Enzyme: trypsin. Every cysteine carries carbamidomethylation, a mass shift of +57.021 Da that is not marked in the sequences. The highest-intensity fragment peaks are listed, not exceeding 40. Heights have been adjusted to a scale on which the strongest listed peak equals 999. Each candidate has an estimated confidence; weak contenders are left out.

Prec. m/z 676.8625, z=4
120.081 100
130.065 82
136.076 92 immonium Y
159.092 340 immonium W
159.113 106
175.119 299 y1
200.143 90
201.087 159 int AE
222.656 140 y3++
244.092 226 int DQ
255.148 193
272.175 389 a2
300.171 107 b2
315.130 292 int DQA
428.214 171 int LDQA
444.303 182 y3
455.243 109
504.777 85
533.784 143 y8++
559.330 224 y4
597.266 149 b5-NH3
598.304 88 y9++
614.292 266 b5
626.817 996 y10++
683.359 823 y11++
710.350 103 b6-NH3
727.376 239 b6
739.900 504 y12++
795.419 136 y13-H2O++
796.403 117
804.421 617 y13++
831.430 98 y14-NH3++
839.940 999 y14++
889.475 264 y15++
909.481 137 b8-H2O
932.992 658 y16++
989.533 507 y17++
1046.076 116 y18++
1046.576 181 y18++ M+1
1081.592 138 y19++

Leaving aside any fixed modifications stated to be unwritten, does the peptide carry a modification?
No, nothing to report.

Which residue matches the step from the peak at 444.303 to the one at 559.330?
Difference 115.027, in line with aspartate (D) (residue mass 115.027).

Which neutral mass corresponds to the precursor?
Computed: 2703.421 Da. Method: (m/z − 1.00728) × 4.

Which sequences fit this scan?
* WLDQAILSVAEILGETYKDDIRR [0.99]

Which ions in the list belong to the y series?
y1, y3, y4, y8, y9, y10, y11, y12, y13, y14, y15, y16, y17, y18 and y19.

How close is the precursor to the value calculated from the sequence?
The calculated m/z is 676.8631, so the error is -0.8 ppm.

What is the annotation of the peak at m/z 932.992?
mz=932.992; ion=y16++; description=the last 16 residues (SVAEILGETYKDDIRR), charge 2+